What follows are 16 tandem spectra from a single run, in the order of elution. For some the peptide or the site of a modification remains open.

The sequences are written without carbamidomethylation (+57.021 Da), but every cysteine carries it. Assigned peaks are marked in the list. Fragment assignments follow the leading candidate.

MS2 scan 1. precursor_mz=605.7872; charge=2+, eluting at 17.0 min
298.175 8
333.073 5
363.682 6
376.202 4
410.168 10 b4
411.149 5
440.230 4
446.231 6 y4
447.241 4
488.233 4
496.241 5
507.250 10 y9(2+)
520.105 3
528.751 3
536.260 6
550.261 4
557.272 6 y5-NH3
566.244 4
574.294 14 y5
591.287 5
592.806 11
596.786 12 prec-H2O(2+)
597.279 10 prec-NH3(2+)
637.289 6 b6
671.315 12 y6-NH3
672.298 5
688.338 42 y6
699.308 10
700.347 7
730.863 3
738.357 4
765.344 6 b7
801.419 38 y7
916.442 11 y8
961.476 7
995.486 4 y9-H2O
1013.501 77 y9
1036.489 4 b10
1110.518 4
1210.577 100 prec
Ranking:
1. QS[Dehydrated]PDINQGVDR - 0.90

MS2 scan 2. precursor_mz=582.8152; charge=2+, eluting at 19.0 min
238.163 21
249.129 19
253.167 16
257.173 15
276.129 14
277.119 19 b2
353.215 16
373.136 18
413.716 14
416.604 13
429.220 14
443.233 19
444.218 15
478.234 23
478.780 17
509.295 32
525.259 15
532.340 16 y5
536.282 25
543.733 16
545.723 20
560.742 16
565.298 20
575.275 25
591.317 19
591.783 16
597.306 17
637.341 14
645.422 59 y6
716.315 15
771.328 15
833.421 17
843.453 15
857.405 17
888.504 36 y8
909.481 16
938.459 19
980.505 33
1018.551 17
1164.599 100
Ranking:
1. FEDQLASVKK - 0.55
2. something else - 0.45

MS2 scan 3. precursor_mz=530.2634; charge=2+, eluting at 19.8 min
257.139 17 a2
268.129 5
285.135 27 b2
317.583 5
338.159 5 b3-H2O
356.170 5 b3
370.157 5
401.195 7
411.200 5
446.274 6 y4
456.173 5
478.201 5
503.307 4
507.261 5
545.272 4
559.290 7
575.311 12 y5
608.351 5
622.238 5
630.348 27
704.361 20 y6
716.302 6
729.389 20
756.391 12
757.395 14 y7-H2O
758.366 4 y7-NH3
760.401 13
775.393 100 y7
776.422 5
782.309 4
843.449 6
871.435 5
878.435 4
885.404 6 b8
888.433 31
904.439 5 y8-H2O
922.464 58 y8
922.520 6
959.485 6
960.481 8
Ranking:
1. HFAEELTGR - 0.99

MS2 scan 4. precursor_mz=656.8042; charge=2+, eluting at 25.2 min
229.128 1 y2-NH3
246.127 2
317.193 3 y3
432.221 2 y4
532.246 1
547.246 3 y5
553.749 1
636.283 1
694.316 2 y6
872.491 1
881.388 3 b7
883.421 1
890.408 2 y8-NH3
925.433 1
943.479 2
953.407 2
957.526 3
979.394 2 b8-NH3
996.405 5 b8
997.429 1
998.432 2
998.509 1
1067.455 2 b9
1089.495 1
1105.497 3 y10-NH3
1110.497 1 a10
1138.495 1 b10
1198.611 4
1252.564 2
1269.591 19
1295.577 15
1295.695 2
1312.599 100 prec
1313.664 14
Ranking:
1. [Carbamyl]-FSQGRFDDAAR - 0.40
2. something else - 0.60

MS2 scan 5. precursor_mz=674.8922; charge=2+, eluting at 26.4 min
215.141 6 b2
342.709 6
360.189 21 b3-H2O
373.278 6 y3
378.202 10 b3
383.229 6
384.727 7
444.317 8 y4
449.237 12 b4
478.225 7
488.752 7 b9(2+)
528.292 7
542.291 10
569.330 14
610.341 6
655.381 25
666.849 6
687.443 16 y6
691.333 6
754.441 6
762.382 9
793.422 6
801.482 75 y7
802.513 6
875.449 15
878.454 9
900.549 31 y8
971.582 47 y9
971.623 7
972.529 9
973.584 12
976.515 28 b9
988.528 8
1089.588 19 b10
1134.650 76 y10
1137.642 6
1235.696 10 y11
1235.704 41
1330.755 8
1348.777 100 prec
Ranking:
1. LTYAVNKDAIIK - 0.99

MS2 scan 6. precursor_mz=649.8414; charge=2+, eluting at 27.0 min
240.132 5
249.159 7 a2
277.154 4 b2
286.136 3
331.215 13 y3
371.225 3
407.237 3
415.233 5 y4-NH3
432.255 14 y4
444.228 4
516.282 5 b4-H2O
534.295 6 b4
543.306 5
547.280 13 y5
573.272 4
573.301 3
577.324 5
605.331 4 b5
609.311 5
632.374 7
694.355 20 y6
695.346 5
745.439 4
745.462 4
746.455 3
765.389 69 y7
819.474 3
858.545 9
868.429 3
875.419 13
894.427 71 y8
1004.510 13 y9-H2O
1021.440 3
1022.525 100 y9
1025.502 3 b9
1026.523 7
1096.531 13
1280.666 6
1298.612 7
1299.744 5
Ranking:
1. YIKEAFDTGVR - 0.99

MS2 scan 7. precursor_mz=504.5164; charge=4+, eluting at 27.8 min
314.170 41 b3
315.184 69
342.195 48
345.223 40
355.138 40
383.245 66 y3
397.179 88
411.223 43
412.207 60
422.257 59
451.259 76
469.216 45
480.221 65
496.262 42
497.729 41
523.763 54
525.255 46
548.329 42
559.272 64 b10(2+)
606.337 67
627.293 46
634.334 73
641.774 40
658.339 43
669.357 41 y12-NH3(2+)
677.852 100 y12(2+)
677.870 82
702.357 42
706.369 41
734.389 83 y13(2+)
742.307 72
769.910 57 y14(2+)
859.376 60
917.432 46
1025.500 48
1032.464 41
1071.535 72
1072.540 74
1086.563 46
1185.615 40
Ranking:
1. AIEYAIANDRDSVTLVHK - 0.70
2. something else - 0.30

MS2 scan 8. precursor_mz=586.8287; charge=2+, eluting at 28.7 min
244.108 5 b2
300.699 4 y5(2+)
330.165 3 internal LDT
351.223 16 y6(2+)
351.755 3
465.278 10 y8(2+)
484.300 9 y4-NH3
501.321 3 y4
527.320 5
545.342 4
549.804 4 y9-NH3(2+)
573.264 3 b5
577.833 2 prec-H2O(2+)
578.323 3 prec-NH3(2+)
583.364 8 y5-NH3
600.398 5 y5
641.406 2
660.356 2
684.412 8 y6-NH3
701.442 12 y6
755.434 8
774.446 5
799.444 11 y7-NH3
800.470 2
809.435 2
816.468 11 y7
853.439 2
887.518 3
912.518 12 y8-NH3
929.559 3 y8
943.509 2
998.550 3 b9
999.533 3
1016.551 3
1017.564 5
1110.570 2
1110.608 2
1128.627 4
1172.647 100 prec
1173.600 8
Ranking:
1. GWLDTVAVRR - 0.99

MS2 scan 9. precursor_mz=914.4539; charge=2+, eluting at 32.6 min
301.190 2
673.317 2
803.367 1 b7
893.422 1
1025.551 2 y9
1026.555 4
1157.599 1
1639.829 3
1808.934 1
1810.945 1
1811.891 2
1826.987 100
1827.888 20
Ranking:
1. NETDVLMPAPITYAHR - 0.50
2. something else - 0.50

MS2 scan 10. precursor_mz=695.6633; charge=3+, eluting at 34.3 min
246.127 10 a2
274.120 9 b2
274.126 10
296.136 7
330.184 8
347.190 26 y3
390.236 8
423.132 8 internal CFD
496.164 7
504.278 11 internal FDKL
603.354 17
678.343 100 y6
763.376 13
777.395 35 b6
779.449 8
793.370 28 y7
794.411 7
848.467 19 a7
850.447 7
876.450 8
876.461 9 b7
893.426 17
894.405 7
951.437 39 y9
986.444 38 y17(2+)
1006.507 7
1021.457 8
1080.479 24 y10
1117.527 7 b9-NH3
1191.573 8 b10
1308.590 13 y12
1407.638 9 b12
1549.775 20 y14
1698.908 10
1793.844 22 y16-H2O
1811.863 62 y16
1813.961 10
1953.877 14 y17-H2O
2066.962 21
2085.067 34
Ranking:
1. LCFDKLVEEGTDPAYAEK - 0.99

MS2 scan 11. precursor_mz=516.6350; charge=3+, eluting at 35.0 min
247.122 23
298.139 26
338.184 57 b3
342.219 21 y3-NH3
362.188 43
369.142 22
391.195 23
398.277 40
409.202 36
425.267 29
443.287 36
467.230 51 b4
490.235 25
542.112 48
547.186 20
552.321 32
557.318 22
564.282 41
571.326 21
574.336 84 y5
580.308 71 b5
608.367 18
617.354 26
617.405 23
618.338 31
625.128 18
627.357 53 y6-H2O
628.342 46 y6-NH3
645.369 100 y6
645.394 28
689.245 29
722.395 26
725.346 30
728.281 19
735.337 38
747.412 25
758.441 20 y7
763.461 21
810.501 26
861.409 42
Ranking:
1. SLHELPLIANTIAR - 0.90

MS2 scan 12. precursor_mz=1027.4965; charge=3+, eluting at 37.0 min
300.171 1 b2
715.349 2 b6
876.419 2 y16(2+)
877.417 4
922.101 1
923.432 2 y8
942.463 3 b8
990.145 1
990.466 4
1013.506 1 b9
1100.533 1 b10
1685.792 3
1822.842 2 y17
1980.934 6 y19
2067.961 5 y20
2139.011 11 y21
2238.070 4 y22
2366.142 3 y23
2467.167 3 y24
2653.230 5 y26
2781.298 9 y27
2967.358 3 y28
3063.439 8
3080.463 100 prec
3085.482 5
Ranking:
1. LWQGETQVASGTAPFGGEIIDERGGYADR - 0.90

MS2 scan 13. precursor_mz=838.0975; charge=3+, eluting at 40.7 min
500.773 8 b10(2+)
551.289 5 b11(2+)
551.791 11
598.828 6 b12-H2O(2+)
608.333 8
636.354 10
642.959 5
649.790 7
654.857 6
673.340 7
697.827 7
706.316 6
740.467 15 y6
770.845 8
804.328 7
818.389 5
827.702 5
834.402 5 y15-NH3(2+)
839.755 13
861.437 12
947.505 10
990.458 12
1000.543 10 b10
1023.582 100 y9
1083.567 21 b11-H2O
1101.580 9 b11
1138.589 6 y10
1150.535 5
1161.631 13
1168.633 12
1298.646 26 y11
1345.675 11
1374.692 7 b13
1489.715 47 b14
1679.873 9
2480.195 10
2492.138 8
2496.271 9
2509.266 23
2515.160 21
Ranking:
1. IGLKDVTTGDTLCDPDAPIILER - 0.90

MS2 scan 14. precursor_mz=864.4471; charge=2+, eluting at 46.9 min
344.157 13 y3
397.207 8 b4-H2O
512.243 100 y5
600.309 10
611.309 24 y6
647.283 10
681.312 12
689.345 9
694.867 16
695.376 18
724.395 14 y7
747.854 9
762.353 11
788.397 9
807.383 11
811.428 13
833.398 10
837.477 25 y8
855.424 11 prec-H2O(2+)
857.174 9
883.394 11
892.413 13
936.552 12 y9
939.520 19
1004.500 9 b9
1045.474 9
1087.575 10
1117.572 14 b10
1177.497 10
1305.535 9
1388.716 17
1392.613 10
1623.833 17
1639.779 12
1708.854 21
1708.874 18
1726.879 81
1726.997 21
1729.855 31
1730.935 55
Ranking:
1. EALTFDDVLLVPAHST - 0.90

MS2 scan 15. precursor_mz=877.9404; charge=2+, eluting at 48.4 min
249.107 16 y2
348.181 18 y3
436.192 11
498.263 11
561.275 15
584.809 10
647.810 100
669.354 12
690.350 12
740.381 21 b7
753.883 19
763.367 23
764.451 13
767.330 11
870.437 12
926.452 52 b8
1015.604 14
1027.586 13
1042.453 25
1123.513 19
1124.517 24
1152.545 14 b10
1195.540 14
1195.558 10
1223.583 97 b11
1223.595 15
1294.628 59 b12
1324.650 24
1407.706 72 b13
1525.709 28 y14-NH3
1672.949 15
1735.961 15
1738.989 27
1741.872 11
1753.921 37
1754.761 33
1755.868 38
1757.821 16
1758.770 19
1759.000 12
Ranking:
1. LVAPQACWPEAALVTE - 0.90

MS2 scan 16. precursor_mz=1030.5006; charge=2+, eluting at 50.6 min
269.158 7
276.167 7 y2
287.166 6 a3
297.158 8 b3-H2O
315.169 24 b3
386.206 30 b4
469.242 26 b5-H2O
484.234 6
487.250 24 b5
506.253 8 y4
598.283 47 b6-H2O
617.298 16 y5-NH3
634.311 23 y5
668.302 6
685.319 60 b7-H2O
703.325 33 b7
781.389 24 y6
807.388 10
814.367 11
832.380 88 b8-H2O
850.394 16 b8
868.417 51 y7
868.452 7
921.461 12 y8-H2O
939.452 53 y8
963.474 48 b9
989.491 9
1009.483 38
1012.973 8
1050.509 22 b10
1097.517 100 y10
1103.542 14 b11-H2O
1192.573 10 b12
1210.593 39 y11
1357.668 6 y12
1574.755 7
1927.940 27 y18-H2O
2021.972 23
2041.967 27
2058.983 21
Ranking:
1. [Carbamyl]-ASLATESFISAASFQETTR - 0.90

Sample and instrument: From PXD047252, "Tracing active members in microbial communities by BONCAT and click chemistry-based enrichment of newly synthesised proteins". Species in the dataset: Saccharomyces cerevisiae and Escherichia coli str. K-12 substr. W3110. The sample: extract: newly synthesised protein eluate (amino acid-blocked streptavidin beads). Digestion: trypsin. MS used: Bruker Daltonics timsTOF series.